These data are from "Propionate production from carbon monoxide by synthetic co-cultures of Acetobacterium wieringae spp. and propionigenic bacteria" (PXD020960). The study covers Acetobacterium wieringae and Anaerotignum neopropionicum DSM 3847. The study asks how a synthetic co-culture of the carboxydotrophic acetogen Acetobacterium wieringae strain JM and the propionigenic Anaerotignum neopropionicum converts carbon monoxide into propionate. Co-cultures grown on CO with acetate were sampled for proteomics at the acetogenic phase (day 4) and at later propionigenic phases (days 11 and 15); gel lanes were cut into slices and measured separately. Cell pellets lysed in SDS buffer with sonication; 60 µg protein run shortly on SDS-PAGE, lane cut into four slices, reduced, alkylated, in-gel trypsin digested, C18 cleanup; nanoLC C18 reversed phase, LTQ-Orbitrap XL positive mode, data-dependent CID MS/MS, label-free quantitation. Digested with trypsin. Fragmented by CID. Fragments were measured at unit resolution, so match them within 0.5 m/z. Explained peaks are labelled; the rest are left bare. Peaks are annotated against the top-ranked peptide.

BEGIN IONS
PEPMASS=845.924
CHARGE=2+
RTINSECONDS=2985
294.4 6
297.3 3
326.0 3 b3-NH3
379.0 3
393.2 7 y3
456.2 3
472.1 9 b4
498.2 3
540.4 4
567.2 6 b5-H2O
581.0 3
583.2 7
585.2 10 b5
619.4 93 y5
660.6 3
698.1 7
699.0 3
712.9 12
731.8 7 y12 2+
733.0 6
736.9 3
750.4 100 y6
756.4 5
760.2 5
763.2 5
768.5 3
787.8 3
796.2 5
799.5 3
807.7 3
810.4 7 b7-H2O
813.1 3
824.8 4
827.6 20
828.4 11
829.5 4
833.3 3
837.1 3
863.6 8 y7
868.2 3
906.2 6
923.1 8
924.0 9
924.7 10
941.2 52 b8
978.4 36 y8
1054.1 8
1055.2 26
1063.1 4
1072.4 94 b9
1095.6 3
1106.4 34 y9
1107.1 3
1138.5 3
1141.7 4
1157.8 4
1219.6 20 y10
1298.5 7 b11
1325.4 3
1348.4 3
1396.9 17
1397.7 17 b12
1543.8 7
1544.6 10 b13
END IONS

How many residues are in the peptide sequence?
Residue count: 14.

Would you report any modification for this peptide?
No modification to report.

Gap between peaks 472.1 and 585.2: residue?
The observed gap, 113.1, agrees with the residue mass of leucine or isoleucine (L/I), 113.1.

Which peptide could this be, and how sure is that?
DINELQDIMPEVFK - 0.99

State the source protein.
Pyruvate, phosphate dikinase (ppdK_1, A0A1F2PIZ1, Acetobacterium wieringae), residues 290 to 303 (shared; other genes: 1).

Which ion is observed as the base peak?
The ion y6 gives the peak at m/z 750.4; it corresponds to the last 6 residues (MPEVFK), charge 1+.

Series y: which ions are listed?
y3, y5, y6, y7, y8, y9, y10 and y12.

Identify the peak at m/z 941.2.
Peak at m/z 941.2, assigned b8: the first 8 residues (DINELQDI), charge 1+.